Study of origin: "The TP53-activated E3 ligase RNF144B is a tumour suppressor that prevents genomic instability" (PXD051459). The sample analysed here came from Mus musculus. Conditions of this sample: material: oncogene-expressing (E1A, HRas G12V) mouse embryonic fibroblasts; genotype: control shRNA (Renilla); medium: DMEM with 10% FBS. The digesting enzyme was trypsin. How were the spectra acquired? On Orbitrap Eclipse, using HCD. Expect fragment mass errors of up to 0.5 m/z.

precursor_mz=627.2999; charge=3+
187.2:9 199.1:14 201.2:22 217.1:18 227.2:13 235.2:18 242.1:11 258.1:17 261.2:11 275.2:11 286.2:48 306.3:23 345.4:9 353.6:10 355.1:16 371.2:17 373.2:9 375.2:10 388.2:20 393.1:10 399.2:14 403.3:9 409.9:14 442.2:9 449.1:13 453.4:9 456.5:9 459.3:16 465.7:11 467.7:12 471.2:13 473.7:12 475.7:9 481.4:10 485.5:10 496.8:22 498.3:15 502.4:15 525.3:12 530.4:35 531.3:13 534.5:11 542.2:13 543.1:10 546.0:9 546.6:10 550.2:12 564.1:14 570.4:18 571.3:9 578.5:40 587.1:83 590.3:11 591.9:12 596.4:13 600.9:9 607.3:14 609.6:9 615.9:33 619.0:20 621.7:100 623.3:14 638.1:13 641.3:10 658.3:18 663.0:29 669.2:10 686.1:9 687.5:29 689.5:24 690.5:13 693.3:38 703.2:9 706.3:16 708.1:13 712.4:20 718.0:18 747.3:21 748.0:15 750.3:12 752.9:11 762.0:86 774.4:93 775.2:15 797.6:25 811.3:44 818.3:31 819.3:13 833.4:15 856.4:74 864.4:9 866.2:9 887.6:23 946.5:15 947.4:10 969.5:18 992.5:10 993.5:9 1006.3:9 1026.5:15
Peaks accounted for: 275.2: y2 +QK | 388.2: y3 +L | 459.3: y4 +A | 530.4: y5 +A | 658.3: y6 +Q | 818.3: y7 +C[Carbamidomethyl] | 946.5: y8 +Q | 473.7: y8++ | 587.1: y10++ +PE | 393.1: b4 | 607.3: b6 +VD | 403.3: b8++ +TP | 467.7: b9++ +E | 375.2: b4-H2O | 621.7: p-H2O+++ | 531.3: y5 iso1 | 819.3: y7 iso1 | 947.4: y8 iso1
Candidate: SAFSVDTPEQC[Carbamidomethyl]QAALQK
Confidence: very high
PTMs: carbamidomethylation on C11 | Monoisotopic mass: 1878.8782 Da | Precursor mass error: -0.2 ppm | Explained intensity: 23% | Residues whose order the peaks leave open: S1-S4, V5-D6, Q16-K17